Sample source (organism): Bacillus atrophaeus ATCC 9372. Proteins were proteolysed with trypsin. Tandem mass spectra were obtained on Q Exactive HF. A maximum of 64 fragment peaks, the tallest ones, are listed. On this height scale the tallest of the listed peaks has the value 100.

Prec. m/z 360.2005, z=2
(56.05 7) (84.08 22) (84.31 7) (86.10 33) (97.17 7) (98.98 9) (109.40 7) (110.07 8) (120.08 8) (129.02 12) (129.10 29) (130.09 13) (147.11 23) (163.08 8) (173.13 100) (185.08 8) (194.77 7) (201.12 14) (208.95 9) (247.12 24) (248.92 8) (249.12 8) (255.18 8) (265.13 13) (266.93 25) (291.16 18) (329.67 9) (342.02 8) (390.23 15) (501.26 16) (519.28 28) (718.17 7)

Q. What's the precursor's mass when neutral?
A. From (m/z − 1.00728) × 2 we get 718.386 Da.

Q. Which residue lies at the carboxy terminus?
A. K, lysine.

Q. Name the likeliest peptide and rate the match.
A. SIEVGSK (confidence 99%)

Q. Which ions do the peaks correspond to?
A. {"147.11": "y1", "291.16": "y3", "390.23": "y4", "519.28": "y5", "201.12": "b2", "129.10": "y1-H2O", "130.09": "y1-NH3", "501.26": "y5-H2O", "173.13": "a2", "84.08": "immonium K-NH3", "86.10": "immonium L/I"}

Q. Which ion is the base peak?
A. The peak at m/z 173.13 is the ion a2, which here means the first 2 residues (SI), charge 1+, minus CO.

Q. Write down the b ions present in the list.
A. b2.

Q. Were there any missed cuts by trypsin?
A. Count: 0.